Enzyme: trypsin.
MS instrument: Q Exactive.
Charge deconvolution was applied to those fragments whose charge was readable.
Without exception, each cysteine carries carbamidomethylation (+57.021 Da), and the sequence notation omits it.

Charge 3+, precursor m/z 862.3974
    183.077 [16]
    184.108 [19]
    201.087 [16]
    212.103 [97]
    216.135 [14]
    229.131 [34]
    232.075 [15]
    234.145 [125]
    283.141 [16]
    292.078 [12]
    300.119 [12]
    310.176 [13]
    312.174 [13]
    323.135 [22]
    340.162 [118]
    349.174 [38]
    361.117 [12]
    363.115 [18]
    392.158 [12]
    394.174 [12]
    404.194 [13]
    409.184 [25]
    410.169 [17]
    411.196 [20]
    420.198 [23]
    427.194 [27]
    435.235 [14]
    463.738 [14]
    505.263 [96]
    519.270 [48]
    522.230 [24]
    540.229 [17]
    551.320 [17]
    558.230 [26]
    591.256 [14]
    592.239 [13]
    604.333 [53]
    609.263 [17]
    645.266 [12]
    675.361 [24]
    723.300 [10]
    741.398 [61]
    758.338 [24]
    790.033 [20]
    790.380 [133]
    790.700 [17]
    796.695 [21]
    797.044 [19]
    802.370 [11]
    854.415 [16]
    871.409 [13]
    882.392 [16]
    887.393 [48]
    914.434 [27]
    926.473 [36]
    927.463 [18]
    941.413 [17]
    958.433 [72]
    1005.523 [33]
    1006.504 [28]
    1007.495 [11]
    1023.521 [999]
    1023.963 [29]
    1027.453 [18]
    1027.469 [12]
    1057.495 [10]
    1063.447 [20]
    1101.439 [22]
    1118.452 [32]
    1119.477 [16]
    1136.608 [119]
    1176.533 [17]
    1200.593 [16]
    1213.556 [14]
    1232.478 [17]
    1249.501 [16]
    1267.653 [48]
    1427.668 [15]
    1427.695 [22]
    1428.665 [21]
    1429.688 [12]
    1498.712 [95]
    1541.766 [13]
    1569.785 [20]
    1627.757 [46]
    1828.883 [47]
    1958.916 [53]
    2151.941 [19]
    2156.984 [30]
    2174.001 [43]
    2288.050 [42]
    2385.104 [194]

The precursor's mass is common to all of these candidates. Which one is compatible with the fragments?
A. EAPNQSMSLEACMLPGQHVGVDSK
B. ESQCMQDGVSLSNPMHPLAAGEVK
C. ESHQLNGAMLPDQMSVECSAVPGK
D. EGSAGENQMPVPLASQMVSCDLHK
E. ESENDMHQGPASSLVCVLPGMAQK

A: EAPNQSMSLEACMLPGQHVGVDSK. b and y ion matches: 22 for A, 0 for B, 0 for C, 0 for D and 0 for E.

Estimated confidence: 99%
What each peak is: 183.08 = b2-H2O, 184.11 = internal-PN-CO, 201.09 = b2, 212.10 = internal-PN, 216.14 = y2-H2O, 232.08 = internal-AC, 234.15 = y2, 283.14 = internal-APN, 292.08 = internal-CM, 340.16 = internal-PNQ, 349.17 = y3, 361.12 = internal-EAC, 363.12 = internal-ACM, 394.17 = b4-H2O, 411.20 = internal-APNQ, 420.20 = internal-PGQH, 427.19 = internal-PNQS, 435.24 = y8(2+), 463.74 = y9(2+), 505.26 = y5, 519.27 = internal-PGQHV, 522.23 = b5-H2O, 604.33 = y6, 609.26 = b6-H2O, 645.27 = internal-PNQSMS, 741.40 = y7, 914.43 = y17(2+), 926.47 = y9, 941.41 = b9-NH3, 958.43 = b9, 1005.52 = y10-H2O, 1006.50 = y10-NH3, 1023.52 = y10, 1136.61 = y11, 1176.53 = b22(2+), 1267.65 = y12, 1427.67 = y13, 1428.67 = y13 isotope, 1498.71 = y14, 1627.76 = y15, 1958.92 = y18, 2156.98 = y20-NH3, 2174.00 = y20, 2288.05 = y21, 2385.10 = y22